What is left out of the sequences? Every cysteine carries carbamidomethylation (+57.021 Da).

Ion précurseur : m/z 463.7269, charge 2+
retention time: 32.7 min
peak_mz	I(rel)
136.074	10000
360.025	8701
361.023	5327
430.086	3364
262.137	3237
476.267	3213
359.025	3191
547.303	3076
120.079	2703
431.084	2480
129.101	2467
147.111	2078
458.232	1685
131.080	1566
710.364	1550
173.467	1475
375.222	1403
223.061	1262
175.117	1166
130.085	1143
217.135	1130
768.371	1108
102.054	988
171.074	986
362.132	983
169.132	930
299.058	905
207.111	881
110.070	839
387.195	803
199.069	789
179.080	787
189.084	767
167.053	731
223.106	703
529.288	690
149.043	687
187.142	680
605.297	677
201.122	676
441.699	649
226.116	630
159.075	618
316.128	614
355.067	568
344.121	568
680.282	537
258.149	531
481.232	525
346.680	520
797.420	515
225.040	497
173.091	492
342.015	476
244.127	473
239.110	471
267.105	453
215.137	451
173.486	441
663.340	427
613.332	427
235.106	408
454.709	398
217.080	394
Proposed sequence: ESYATLDK
Match probability: 0.99
Modifications: none
Theoretical neutral mass: 925.4393 Da
Precursor error: -0.0 ppm
Matched intensity: 38%
Cleavages seen: 6 of 7
Protein: Fibrinogen alpha chain (H4Q32_005523, A0ABQ8N0W6)
Residues: 190-197
Organism: Labeo rohita
Residues the ladder does not order: E1-S2
Peak assignments:
- y1, 147.111
- y2, 262.137
- y3, 375.222
- y4, 476.267
- y5, 547.303
- y6, 710.364
- b2, 217.080
- y1-18, 129.101
- y1-17, 130.085
- y2-18, 244.127
- y5-18, 529.288
- y6-18^2, 346.680
- b2-18, 199.069
- b3-18, 362.132
- a1, 102.054
- a2, 189.084
- Y immonium, 136.074

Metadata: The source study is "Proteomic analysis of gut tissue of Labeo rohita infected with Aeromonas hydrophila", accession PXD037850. Origin (species): Labeo rohita. Recorded for this sample: material: intestine tissue; treatment: vehicle (PBS injection); time: 48 hours post infection. The sample was digested using trypsin. These are HCD spectra acquired on Orbitrap Fusion.